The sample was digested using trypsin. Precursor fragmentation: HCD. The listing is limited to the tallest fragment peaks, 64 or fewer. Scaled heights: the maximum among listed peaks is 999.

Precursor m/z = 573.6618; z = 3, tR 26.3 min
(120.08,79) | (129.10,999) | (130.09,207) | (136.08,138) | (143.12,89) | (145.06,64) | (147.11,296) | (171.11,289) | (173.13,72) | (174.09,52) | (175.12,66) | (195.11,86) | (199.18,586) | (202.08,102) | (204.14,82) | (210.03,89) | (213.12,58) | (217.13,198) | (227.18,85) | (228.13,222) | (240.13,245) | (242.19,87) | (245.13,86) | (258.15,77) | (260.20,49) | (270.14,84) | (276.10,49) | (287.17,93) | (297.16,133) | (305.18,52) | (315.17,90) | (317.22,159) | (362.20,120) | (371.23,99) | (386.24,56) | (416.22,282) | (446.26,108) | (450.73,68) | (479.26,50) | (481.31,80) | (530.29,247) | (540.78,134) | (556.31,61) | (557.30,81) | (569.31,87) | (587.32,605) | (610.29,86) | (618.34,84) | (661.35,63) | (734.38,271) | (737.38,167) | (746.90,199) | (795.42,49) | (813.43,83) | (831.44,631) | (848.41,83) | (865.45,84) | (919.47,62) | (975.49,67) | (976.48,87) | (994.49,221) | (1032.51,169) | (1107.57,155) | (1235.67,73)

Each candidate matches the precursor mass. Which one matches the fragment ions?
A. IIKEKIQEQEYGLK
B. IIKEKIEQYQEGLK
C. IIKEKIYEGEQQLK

Answer B: IIKEKIEQYQEGLK.

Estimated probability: 99%
Interpreted peaks: 129.10 [y1-H2O], 199.18 [a2], 147.11 [y1], 994.49 [y8], 130.09 [y1-NH3], 746.90 [y12^2+], 737.38 [y6], 317.22 [y3], 1107.57 [y9], 136.08 [Y immonium], 446.26 [y4], 371.23 [int(IKE)], 976.48 [y8-H2O], 242.19 [y2-H2O], 227.18 [b2], 865.45 [y7], 618.34 [y10^2+], 848.41 [y7-NH3], 557.30 [y5-NH3], 1235.67 [y10], 556.31 [y5-H2O], 386.24 [int(KEK)], 260.20 [y2]